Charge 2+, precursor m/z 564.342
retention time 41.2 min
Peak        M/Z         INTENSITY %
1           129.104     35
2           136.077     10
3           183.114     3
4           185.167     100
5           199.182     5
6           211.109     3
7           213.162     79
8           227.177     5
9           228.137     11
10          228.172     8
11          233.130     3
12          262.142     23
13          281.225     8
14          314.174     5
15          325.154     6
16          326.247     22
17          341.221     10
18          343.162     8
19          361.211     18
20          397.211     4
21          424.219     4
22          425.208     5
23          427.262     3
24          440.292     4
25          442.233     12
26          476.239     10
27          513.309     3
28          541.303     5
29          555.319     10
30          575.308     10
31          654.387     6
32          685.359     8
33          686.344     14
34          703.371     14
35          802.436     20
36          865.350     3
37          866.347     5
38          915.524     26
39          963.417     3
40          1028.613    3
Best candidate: VLLVQVDVKD 99%
Mods: none
Molecular formula: C51H90N12O16
Calculated monoisotopic mass: 1126.6598 Da
Backbone bonds with an ion: 8 of 9
Species: Homo sapiens
Residues the ladder does not order: K9-D10
Peak annotations: 185.17 (a2), 199.18 (int LL-CO), 213.16 (b2), 227.18 (int LL), 228.14 (int VQ), 228.17 (int VK), 262.14 (y2), 314.17 (int VDV), 326.25 (b3), 341.22 (int LVQ), 343.16 (int QVD), 361.21 (y3), 440.29 (int LVQV), 442.23 (int VQVD), 476.24 (y4), 575.31 (y5), 685.36 (y6-H2O), 686.34 (y6-NH3), 703.37 (y6), 802.44 (y7), 915.52 (y8), 1028.61 (y9)

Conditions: Species sampled: Homo sapiens. Fragmented using HCD.